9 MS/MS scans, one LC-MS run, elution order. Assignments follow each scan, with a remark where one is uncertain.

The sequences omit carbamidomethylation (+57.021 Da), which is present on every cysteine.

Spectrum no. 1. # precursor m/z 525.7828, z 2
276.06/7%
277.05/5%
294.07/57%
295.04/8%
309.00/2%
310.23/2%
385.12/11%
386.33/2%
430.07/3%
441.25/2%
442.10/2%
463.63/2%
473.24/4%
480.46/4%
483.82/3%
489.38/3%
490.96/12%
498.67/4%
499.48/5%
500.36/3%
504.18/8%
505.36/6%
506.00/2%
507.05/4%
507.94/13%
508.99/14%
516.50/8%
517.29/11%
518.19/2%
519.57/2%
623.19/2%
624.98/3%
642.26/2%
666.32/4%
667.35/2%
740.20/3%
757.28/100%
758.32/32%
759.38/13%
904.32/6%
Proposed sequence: RIDGSLDFK
Posterior probability: 0.75
Precursor neutral mass: 1049.551 Da
Assignments:
757.28 → b7
294.07 → y2
758.32 → b7+i
385.12 → b3
504.18 → y4-18
276.06 → y2-18
904.32 → b8
666.32 → y6
740.20 → b7-17
667.35 → y6+i
442.10 → b4
642.26 → b6

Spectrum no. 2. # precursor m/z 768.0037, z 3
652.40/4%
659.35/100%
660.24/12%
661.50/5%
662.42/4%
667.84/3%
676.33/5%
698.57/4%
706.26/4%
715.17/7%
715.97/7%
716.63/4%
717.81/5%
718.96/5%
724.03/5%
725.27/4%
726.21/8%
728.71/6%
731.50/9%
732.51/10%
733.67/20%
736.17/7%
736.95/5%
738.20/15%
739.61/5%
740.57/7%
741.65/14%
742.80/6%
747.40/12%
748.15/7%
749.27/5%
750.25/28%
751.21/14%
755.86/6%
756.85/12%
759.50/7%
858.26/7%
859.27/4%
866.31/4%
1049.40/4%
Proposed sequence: unidentified
Precursor neutral mass: 2300.989 Da

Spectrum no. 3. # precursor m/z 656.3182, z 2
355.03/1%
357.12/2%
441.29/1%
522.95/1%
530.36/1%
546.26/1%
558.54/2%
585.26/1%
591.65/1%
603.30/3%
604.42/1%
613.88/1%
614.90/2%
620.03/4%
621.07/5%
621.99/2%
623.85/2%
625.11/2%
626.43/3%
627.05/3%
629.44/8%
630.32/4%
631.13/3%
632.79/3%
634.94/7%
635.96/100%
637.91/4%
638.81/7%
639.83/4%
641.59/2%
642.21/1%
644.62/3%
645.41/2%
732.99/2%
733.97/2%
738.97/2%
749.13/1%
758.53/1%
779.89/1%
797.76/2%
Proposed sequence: none found
Precursor neutral mass: 1310.622 Da

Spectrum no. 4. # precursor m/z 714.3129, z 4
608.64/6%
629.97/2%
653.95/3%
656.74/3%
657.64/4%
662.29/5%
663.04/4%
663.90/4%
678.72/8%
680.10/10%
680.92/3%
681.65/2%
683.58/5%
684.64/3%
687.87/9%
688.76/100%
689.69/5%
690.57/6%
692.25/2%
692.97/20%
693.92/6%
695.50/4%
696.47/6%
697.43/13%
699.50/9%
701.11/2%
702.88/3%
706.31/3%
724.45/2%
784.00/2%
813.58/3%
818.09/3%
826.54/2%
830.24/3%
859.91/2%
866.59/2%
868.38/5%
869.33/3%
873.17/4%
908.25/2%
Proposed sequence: no peptide assigned
Precursor neutral mass: 2853.222 Da

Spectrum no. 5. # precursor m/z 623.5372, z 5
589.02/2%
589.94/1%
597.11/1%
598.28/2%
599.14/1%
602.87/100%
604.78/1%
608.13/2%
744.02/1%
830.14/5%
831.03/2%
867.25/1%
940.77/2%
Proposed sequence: unknown
Precursor neutral mass: 3112.650 Da

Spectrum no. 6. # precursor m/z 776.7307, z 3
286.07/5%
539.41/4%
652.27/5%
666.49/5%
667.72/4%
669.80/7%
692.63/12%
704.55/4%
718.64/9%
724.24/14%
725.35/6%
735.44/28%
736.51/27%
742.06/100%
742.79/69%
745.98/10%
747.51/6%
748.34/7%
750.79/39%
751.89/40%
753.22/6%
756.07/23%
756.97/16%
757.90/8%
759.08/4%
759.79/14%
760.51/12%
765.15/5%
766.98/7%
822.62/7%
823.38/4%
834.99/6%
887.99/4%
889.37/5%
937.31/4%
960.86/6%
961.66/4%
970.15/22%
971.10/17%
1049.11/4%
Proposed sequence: not identified
Precursor neutral mass: 2327.170 Da

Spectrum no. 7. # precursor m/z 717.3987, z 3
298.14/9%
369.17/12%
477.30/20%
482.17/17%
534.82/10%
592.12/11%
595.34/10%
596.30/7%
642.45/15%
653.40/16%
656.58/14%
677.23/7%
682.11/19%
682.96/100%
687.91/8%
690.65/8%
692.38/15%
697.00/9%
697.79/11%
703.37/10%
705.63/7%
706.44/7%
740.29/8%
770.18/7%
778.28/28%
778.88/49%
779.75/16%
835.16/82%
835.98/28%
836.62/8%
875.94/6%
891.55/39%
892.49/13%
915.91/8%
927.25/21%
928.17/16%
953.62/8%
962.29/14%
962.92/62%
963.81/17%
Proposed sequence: VIVIGIGNSGGDLAVEISHTAK
Posterior probability: 0.75
Precursor neutral mass: 2149.174 Da
Assignments:
682.96 → b15(2+)
835.16 → y17(2+)
778.88 → y16(2+)
482.17 → b5
592.12 → y11(2+)
595.34 → b6
534.82 → y10(2+)
836.62 → b9-17

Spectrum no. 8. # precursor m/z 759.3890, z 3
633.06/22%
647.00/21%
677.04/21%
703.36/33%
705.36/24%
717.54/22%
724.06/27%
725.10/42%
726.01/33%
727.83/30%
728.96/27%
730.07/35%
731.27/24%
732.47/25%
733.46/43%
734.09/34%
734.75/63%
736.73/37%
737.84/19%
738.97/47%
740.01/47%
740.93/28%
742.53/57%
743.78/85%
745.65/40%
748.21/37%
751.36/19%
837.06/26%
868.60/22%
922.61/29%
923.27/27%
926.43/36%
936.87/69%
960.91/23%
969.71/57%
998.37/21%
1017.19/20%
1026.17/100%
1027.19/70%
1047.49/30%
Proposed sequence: unassigned
Precursor neutral mass: 2275.145 Da

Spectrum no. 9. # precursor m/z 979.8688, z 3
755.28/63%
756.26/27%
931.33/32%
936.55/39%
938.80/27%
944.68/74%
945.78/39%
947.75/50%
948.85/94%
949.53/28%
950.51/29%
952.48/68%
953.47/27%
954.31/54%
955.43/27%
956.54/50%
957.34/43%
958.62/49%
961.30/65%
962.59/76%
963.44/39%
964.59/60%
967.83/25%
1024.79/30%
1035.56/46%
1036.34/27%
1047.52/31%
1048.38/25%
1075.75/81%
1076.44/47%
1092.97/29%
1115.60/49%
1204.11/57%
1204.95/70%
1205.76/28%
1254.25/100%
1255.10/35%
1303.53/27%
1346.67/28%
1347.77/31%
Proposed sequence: no confident match
Precursor neutral mass: 2936.585 Da

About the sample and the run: The digestion used trypsin. Fragmentation: CID. MS2 resolution: low (0.5 m/z tolerance).